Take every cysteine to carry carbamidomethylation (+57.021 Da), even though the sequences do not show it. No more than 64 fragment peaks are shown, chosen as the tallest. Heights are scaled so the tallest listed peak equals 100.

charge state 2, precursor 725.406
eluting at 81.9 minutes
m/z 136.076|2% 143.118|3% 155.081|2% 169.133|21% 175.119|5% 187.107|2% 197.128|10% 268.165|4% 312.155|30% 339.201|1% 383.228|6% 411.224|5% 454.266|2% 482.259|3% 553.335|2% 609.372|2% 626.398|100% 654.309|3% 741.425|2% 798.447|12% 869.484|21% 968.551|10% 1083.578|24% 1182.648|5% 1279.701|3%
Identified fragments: 175.119 y1 +R, 626.398 y6, 741.425 y7 +D, 798.447 y8 +G, 869.484 y9 +A, 968.551 y10 +V, 1083.578 y11 +D, 1182.648 y12 +V, 1279.701 y13 +P, 268.165 b3 +GLP, 482.259 b5 +VD, 609.372 y6-NH3, 143.118 a2, 454.266 a5, 155.081 int(PG), 169.133 int(PV-CO), 197.128 int(PV), 312.155 int(PVD), 339.201 int(PGLA), 411.224 int(PVDV)
Best hit: GLPVDVAGDPGLALR
Confidence in the match: firm
Alternative assignments: n/a
Molecular formula: C64H108N18O20
Bonds covered: 9 of 14
Protein match: Long-chain-fatty-acid--CoA ligase 3 (KK1_032762, A0A151RSX1)

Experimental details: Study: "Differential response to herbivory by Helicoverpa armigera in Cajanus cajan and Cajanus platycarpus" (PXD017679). The sample was obtained from Cajanus cajan. Digestion of the proteins employed trypsin. The instrument was Q Exactive HF.